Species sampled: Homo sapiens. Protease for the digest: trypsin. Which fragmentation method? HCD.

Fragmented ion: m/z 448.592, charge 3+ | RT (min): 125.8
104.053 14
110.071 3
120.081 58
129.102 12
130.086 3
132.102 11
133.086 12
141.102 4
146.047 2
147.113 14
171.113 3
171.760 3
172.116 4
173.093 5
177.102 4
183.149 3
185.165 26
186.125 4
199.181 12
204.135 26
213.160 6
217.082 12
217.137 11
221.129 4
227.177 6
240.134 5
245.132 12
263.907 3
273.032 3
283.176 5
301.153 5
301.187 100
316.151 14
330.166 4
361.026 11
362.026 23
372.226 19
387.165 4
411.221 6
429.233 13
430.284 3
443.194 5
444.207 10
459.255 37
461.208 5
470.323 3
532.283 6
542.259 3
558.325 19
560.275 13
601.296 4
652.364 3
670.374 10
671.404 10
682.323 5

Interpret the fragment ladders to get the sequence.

Precursor neutral mass is 1342.754 Da (m/z 448.592, charge state 3+).

Reading the y ions from the C-terminus, with water plus a proton (19.018) as the start:
y1 147.113: +128.095 = K
y2 204.135: +57.022 = G
y3 301.187: +97.052 = P
y4 372.226: +71.039 = A
y5 459.255: +87.029 = S
y6 558.325: +99.070 = V
y7 671.404: +113.079 = L/I
Delta mass, final y ion to intact peptide (MH+): 672.36 = a gap, left open

b fragments, read from the N-terminus, starting with one proton (1.007):
b2 245.132: +244.125 = possibly F + P, or L/I + M
b4 461.208: +216.076 = possibly D + T, or E + S
b5 560.275: +99.067 = V

b 560.275 plus y 671.404 differs from the neutral mass plus two protons by 113.09 = L/I

These steps get as far as <244.125><216.076>VLLVSAPGK, leaving the gaps open. I and L are not distinguished.

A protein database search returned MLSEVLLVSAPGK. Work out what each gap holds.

244.125 Da is ML, whose residues add up to 244.125.
216.076 Da is SE, whose residues add up to 216.075.
Peptide mass: 1342.753 Da (calculated).

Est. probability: 99%
Ions assigned:
147.113 → y1
204.135 → y2
301.187 → y3
372.226 → y4
459.255 → y5
558.325 → y6
671.404 → y7
245.132 → b2
461.208 → b4
560.275 → b5
129.102 → y1-H2O
130.086 → y1-NH3
186.125 → y2-H2O
283.176 → y3-H2O
221.129 → y5-H2O(2+)
443.194 → b4-H2O
542.259 → b5-H2O
217.137 → a2
532.283 → a5
185.165 → internal-VL-CO
199.181 → internal-LL-CO
213.160 → internal-VL
217.082 → internal-SE
227.177 → internal-LL
316.151 → internal-SEV
330.166 → internal-LSE
429.233 → internal-LSEV
104.053 → imm M